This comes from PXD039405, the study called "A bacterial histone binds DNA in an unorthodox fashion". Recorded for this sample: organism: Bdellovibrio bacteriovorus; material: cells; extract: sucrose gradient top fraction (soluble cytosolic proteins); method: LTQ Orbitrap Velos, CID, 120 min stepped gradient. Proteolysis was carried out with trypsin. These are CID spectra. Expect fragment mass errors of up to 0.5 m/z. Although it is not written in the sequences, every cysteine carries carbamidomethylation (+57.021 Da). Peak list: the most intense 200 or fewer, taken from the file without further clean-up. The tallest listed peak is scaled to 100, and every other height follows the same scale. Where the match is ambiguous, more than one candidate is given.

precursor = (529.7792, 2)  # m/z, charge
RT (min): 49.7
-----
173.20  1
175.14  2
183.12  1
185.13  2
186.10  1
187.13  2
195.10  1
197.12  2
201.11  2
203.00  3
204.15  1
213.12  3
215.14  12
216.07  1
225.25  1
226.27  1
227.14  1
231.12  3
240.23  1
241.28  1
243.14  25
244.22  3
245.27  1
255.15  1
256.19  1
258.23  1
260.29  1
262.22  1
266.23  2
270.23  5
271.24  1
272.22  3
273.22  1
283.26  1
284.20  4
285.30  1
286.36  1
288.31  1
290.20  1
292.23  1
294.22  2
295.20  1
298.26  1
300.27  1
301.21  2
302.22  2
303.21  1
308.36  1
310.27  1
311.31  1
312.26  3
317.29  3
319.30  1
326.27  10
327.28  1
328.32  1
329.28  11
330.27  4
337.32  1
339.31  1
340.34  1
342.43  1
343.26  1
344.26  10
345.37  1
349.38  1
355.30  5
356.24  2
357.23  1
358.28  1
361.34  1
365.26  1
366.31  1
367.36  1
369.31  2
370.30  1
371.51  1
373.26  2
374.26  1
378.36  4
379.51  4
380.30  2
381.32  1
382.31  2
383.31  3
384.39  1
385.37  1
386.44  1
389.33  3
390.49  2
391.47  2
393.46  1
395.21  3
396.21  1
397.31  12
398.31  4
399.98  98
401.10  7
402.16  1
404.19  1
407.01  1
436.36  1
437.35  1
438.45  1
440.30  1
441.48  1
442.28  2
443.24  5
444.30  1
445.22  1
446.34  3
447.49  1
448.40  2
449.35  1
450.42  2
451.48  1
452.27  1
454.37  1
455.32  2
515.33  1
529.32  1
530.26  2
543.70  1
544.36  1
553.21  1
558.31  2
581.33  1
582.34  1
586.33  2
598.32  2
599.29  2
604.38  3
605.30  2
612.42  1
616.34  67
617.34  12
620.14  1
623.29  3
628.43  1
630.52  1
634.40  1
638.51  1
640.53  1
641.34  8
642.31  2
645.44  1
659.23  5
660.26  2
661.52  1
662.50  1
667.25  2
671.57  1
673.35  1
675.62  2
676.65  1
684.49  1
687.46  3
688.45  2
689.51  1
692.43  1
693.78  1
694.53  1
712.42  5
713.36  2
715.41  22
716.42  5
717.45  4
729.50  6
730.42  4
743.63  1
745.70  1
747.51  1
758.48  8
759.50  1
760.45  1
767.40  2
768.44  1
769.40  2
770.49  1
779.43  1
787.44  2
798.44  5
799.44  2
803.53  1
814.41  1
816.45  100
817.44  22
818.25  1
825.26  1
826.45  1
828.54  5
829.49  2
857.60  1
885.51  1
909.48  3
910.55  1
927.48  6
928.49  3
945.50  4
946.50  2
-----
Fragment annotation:
* 175.14 = y1+
* 272.22 = y2+
* 329.28 = y3+
* 616.34 = y6+
* 715.41 = y7+
* 816.45 = y8+
* 945.50 = y9+
* 243.14 = b2+
* 344.26 = b3+
* 443.24 = b4+
* 730.42 = b7+
* 312.26 = y3-NH3+
* 383.31 = y4-NH3+
* 798.44 = y8-H2O+
* 399.98 = y8-H2O++
* 927.48 = y9-H2O+
* 326.27 = b3-H2O+
* 641.34 = b6-H2O+
* 712.42 = b7-H2O+
* 215.14 = a2+
* 384.39 = y4-NH3+ iso1
* 444.30 = b4+ iso1
* 617.34 = y6+ iso1
* 642.31 = b6-H2O+ iso1
* 713.36 = b7-H2O+ iso1
* 716.42 = y7+ iso1
* 799.44 = y8-H2O+ iso1
* 817.44 = y8+ iso1
* 946.50 = y9+ iso1
Peptide: IETVTDAGPR
P(correct): 0.99
Also possible: -
Modifications: none | Chemical formula: C44H75N13O17 | Calculated mass: 1057.5404 Da | Precursor error: +3.3 ppm | Intensity explained: 61% | Bond coverage: 7 of 9 | Protein match: Ribosomal RNA small subunit methyltransferase A (rsmA, Q6MQ47) | Residues: 171-180 | Order not fixed by the main ion series: T5-A7